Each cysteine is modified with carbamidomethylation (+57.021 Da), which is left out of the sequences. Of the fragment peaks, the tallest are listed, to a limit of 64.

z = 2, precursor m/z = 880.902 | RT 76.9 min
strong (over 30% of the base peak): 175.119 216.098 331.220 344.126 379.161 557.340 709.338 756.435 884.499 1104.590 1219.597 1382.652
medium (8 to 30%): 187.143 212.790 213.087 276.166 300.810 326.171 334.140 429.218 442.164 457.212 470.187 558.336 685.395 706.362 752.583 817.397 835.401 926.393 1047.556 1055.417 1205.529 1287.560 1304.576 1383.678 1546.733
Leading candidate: MPDLPGAEDEPYDRR
Est. probability: 0.90
Alternatives: none close
Molecular formula: C74H113N21O27S
Share of listed intensity explained: 39%
Bonds covered: 6 of 14
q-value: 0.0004
Protein match: Kynurenine--oxoglutarate transaminase 1 (Kyat1, Q08415)
Residues: 351-365
Neutral mass: 1759.789 Da
Marked peaks: 331.22 [y2], 175.12 [y1], 344.13 [b3], 709.34 [y12++], 835.40 [y6], 457.21 [b4], 470.19 [int PGAED], 926.39 [b9], 429.22 [y3-NH3], 706.36 [y5], 1287.56 [y11-NH3], 1304.58 [y11], 817.40 [y6-H2O], 326.17 [int PDL]

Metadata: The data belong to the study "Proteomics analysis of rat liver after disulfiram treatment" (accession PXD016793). The sample originates from Rattus norvegicus. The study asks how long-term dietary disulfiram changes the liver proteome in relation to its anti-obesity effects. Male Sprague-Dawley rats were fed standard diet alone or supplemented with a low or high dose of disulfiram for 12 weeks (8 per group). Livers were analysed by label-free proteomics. Enzyme used for proteolysis: trypsin. MS2 spectra: HCD, acquired on Q Exactive.